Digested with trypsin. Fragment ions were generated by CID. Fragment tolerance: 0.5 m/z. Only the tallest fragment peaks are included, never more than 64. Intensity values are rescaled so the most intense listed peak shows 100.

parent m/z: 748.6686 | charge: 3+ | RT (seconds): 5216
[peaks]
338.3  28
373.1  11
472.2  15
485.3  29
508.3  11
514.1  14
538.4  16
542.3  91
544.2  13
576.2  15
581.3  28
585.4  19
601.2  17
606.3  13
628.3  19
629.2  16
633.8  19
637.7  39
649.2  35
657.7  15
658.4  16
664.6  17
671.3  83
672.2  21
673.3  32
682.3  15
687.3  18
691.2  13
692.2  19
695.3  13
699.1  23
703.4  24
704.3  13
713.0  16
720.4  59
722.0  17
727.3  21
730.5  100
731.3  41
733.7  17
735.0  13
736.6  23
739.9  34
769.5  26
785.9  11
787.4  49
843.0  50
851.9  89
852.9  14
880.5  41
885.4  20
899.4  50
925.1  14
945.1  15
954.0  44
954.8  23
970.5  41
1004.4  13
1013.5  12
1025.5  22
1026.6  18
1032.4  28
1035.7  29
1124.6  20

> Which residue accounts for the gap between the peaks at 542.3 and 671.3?
A residue mass of 129.0, that of glutamate (E), matches the observed gap of 129.0.

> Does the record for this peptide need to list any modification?
Yes; oxidation on M9.

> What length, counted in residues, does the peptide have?
19 residues long.

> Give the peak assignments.
338.3 → y2
485.3 → y3
542.3 → y4
581.3 → b10++
628.3 → b5
637.7 → b11++
671.3 → y5
672.2 → y5 iso1
673.3 → b12++
682.3 → b6-NH3
722.0 → b13-H2O++
787.4 → b14++
843.0 → b15-H2O++
851.9 → b15++
880.5 → b16++
885.4 → b8
899.4 → y7
945.1 → b17-H2O++
954.0 → b17++
970.5 → y8
1032.4 → b9
1035.7 → b18++

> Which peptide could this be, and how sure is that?
QQQENAGEM(+15.99)ELADLEGFYR
Match probability: 0.99

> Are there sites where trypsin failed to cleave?
No, none.

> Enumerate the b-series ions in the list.
b5, b8, b9, b10, b11, b12, b14, b15, b16, b17 and b18.

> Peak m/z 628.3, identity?
Peak m/z 628.3 -> b5: the first 5 residues (QQQEN), charge 1+.